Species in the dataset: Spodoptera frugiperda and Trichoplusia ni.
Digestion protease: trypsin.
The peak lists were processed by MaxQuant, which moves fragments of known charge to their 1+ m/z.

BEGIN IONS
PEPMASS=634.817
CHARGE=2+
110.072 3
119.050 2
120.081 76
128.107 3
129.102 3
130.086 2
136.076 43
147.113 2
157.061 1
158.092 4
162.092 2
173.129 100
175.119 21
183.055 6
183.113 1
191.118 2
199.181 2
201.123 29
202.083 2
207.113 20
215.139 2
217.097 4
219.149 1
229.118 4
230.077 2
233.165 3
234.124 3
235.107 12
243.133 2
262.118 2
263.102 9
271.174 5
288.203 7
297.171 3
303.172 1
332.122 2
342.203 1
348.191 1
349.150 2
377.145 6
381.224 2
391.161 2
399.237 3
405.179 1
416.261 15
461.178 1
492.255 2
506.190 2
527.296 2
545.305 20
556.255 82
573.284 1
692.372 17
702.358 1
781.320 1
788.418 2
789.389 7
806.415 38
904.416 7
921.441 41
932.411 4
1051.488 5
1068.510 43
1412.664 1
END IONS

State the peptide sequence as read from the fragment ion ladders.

A precursor at m/z 634.817 with charge 2+ means a neutral mass of 1267.619 Da.

From a start of water plus a proton (19.018), the y ions read from the C-terminal end:
y1 175.119: +156.101 = R
y2 288.203: +113.084 = L/I
y3 416.261: +128.058 = Q
y4 545.305: +129.044 = E
y5 692.372: +147.067 = F
y6 806.415: +114.043 = N
y7 921.441: +115.026 = D
y8 1068.510: +147.069 = F
Whole peptide (MH+) minus the last y ion: 200.12 = possibly L/I + S, or T + V (order not shown)

b ions: N-terminus first, starting mass one proton (1.007):
b2 201.123: +200.116 = possibly L/I + S, or T + V (order not shown)
b3 348.191: +147.068 = F

Partial sequence: <gap 200.116>FDNFEQLR. Read L as L or I.

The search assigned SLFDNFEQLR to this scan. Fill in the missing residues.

200.116: SL, 200.116 by calculation
Calculated mass 1267.620 Da; observed 1267.619 Da.

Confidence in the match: 0.99
Marked peaks: y1 (175.119), y2 (288.203), y3 (416.261), y4 (545.305), y5 (692.372), y6 (806.415), y7 (921.441), y8 (1068.510), b2 (201.123), b3 (348.191), y1-NH3 (158.092), y2-NH3 (271.174), y3-NH3 (399.237), y4-H2O (527.296), y6-NH3 (789.389), y7-NH3 (904.416), y8-NH3 (1051.488), b2-H2O (183.113), a2 (173.129), int. DN-CO (202.083), int. DN (230.077), int. NF-CO (234.124), int. FD-CO (235.107), int. NF (262.118), int. FD (263.102), int. FDN (377.145), int. NFE (391.161), int. FEQ (405.179), int. DNFE (506.190), imm(F) (120.081)